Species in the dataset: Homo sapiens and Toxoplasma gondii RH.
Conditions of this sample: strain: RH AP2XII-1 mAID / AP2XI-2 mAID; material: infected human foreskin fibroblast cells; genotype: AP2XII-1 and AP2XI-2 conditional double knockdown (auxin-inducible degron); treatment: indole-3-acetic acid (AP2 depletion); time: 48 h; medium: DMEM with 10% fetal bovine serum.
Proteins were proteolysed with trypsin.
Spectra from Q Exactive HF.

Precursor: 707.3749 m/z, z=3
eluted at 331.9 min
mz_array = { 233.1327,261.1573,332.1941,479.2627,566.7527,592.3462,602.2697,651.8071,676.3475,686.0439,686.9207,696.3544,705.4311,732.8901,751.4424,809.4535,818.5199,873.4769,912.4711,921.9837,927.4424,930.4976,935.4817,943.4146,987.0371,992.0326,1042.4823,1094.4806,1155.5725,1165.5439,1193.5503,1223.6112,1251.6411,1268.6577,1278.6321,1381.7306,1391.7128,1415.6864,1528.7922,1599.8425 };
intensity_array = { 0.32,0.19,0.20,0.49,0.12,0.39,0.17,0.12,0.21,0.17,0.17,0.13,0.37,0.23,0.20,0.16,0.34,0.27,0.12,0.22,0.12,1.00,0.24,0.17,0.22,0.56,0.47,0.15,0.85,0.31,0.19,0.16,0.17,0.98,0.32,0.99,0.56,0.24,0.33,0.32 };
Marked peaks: 233.1327 = a(2)+, 261.1573 = y(2)+, 332.1941 = y(3)+, 479.2627 = y(4)+, 566.7527 = b(9)++, 592.3462 = y(5)+, 602.2697 = b(10)++, 651.8071 = b(11)++, 686.0439 = precursor-CH4SO+++, 686.9207 = y(12)++, 705.4311 = y(6)+, 751.4424 = y(13)++, 818.5199 = y(7)+, 873.4769 = y(15)++, 987.0371 = y(17)++, 1415.6864 = b(12)+
Candidates:
#1 M[Oxidation]LNEDELRDAVLLIFANK [99%]
Molecular formula: C93H154N24O30S | Source protein: ADP-ribosylation factor (BN1205_055320, V5B319) | Position in protein: 110-127 | Taxon: Toxoplasma gondii | Observed mass: 2119.103 Da | Residues whose order the peaks leave open: L2-N3, E4-D5, L7-D9, N17-K18